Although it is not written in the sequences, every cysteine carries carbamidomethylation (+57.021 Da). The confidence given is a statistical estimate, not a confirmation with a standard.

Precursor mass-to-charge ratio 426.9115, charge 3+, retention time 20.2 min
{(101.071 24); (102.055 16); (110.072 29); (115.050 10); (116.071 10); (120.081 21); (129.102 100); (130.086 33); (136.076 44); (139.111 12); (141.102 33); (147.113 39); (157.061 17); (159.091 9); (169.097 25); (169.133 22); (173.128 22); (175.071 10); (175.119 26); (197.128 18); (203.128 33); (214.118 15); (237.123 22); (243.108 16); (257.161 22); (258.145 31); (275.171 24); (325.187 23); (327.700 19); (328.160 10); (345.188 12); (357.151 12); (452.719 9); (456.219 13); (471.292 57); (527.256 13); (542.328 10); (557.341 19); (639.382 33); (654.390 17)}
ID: VNNQALPAPVQK (0.99)
Monoisotopic mass: 1277.7092 Da
Precursor mass error: +2.7 ppm
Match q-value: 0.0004
Measured neutral mass: 1277.713 Da
Ions assigned: 101.071 (immonium Q) | 129.102 (y1-H2O) | 130.086 (y1-NH3) | 147.113 (y1) | 214.118 (b2) | 257.161 (y2-H2O) | 258.145 (y2-NH3) | 275.171 (y2) | 325.187 (int(PVQ)) | 328.160 (b3) | 357.151 (int(NNQ)) | 456.219 (b4) | 471.292 (y4) | 527.256 (b5) | 542.328 (y5) | 639.382 (y6)

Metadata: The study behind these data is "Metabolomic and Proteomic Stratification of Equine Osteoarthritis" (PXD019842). The analysed material came from Equus caballus. The sample: material: synovial fluid; extract: ProteoMiner depleted. Proteins were proteolysed with trypsin. The data come from Q Exactive.